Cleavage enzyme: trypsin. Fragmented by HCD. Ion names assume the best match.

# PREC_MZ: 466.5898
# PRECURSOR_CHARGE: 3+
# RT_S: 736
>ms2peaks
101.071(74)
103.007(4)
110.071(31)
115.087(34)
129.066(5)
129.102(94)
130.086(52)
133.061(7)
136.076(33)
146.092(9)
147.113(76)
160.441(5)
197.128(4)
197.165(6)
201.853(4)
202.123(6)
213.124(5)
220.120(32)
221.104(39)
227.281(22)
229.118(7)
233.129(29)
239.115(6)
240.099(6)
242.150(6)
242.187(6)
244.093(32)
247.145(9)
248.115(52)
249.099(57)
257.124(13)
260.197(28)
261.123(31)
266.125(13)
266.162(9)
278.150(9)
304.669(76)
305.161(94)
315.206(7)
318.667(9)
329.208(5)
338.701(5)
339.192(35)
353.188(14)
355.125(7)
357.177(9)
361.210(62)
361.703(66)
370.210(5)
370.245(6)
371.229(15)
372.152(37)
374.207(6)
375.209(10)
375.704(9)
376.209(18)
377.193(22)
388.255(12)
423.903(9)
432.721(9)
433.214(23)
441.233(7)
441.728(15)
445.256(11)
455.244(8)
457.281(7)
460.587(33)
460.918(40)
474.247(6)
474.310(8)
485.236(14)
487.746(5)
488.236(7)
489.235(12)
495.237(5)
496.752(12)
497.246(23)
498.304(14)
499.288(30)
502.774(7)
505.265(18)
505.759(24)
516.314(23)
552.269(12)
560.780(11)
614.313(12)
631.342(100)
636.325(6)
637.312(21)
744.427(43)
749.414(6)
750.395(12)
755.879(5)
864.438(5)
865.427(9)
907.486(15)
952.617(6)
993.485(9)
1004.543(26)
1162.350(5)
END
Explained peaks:
631.342 → y5
129.102 → y1-H2O
147.113 → y1
101.071 → a1
249.099 → b2-NH3
248.115 → b2-H2O
130.086 → y1-NH3
744.427 → y6
460.918 → p-NH3 3+
372.152 → int DQQ
136.076 → Y immonium
460.587 → p-H2O 3+
244.093 → int DQ
110.071 → H immonium
261.123 → int PY
499.288 → y4-NH3
233.129 → int PY-CO
260.197 → y2
1004.543 → y8
505.759 → b8 2+
497.246 → b8-NH3 2+
433.214 → b7-NH3 2+
516.314 → y4
377.193 → b3-NH3
637.312 → b5-NH3
376.209 → b3-H2O
371.229 → y3-NH3
441.728 → b7 2+
907.486 → y7
485.236 → int LDQQ
498.304 → y4-H2O
266.125 → b2
257.124 → int QQ
614.313 → y5-NH3
496.752 → b8-H2O 2+
388.255 → y3
750.395 → b6-NH3
489.235 → int PYLD
560.780 → b9-H2O 2+
375.209 → b6-H2O 2+
423.903 → y10 3+
266.162 → int HK
357.177 → int LDQ
432.721 → b7-H2O 2+
865.427 → b7-NH3
993.485 → b8-NH3
318.667 → b5-H2O 2+
375.704 → b6-NH3 2+
229.118 → int LD
502.774 → y8 2+
749.414 → b6-H2O
636.325 → b5-H2O
242.150 → int QL
242.187 → y2-H2O
370.245 → y3-H2O
374.207 → int PYL
474.247 → b4-NH3
864.438 → b7-H2O
370.210 → int QQL
Best hit: QHKPYLDQQLK
Confidence: toss-up
Alternatives: QHKPYLDQQIK [toss-up]